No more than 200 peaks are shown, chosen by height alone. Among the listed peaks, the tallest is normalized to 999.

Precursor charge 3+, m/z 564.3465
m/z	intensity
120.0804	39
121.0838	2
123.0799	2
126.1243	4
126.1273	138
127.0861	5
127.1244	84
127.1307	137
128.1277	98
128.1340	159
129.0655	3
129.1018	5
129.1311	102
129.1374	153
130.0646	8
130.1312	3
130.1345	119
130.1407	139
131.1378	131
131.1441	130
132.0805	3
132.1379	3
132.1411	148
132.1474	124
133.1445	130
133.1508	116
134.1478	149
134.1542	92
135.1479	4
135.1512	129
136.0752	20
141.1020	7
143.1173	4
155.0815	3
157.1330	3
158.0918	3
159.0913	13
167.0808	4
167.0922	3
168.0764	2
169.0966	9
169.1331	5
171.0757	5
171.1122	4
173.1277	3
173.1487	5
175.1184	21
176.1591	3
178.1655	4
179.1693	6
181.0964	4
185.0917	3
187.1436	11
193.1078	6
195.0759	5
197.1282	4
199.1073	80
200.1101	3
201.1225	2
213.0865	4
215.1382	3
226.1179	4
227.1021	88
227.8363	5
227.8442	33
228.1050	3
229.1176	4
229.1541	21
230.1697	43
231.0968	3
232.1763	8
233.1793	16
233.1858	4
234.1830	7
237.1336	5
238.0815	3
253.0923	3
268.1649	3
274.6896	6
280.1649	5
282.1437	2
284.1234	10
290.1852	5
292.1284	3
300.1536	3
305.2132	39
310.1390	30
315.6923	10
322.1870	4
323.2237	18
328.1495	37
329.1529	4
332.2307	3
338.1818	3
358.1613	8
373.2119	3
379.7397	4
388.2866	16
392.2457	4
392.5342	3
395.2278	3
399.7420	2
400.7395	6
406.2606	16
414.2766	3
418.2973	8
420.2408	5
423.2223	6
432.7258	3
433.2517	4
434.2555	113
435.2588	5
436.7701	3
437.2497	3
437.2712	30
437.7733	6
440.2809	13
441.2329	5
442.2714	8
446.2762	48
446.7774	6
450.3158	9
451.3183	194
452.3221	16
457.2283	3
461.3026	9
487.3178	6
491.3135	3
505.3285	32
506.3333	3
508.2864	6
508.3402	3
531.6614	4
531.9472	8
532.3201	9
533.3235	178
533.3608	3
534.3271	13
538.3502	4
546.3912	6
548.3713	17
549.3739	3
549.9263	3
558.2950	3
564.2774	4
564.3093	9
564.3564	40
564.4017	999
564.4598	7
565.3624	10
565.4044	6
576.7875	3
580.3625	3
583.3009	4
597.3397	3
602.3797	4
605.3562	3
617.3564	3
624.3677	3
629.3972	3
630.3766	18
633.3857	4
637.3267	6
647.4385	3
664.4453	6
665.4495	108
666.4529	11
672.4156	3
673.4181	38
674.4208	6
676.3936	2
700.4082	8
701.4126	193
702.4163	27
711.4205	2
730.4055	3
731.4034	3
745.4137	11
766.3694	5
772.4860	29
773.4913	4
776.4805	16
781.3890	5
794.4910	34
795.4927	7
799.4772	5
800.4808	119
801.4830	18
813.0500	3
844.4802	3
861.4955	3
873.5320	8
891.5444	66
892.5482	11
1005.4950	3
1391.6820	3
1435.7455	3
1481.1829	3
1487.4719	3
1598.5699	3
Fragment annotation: 451.3183 [y1 +K[+304.2071]], 665.4495 [y3 +TL], 794.4910 [y4 +E], 891.5444 [y5 +P], 446.2762 [y5++], 434.2555 [b1 +[+304.2071]-E], 533.3235 [b2 +V], 630.3766 [b3 +P], 701.4126 [b4 +A], 800.4808 [b5 +V], 546.3912 [y2-H2O], 647.4385 [y3-H2O], 776.4805 [y4-H2O], 873.5320 [y5-H2O], 437.2712 [y5-H2O++], 406.2606 [a1], 505.3285 [a2], 602.3797 [a3], 673.4181 [a4], 772.4860 [a5], 141.1020 [int(PA-CO)], 143.1173 [int(AV-CO)], 169.0966 [int(PA)], 169.1331 [int(VP-CO)], 171.1122 [int(AV)], 187.1436 [int(TL-CO)], 197.1282 [int(VP)], 199.1073 [int(PE-CO)], 213.0865 [int(ET-H2O)], 215.1382 [int(TL)], 227.1021 [int(PE)], 231.0968 [int(ET)], 268.1649 [int(VPA)], 310.1390 [int(PET-H2O)], 328.1495 [int(PET)], 441.2329 [int(PETL)], 305.2132 [cleaved tag], 126.1243 [reporter ion], 126.1273 [reporter ion], 127.1244 [reporter ion], 127.1307 [reporter ion], 128.1277 [reporter ion], 128.1340 [reporter ion], 129.1311 [reporter ion], 129.1374 [reporter ion], 130.1312 [reporter ion], 130.1345 [reporter ion], 130.1407 [reporter ion], 131.1378 [reporter ion], 131.1441 [reporter ion], 132.1379 [reporter ion], 132.1411 [reporter ion], 132.1474 [reporter ion], 133.1445 [reporter ion], 133.1508 [reporter ion], 134.1478 [reporter ion], 134.1542 [reporter ion], 135.1479 [reporter ion], 135.1512 [reporter ion], 200.1101 [int(PE-CO) M+1], 228.1050 [int(PE) M+1], 329.1529 [int(PET) M+1], 435.2588 [b1 M+1], 437.7733 [y5-H2O++ M+1], 446.7774 [y5++ M+1], 452.3221 [y1 M+1], 506.3333 [a2 M+1], 534.3271 [b2 M+1], 666.4529 [y3 M+1], 674.4208 [a4 M+1], 702.4163 [b4 M+1], 773.4913 [a5 M+1], 795.4927 [y4 M+1], 801.4830 [b5 M+1], 892.5482 [y5 M+1]
First choice: [+304.2071]-EVPAVPETLK[+304.2071] 99%
Modifications: a TMTpro tag on the N-terminus and a TMTpro tag on K10; Chemical formula: C65[13C]14H133N13[15N]4O22; Precursor mass error: +0.9 ppm; Backbone bonds with an ion: 8 of 9; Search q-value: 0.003; Taxon: Homo sapiens

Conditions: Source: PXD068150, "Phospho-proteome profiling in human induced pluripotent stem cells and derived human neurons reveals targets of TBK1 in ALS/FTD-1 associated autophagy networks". The material is from Homo sapiens. Digestion enzyme: trypsin. These are HCD spectra.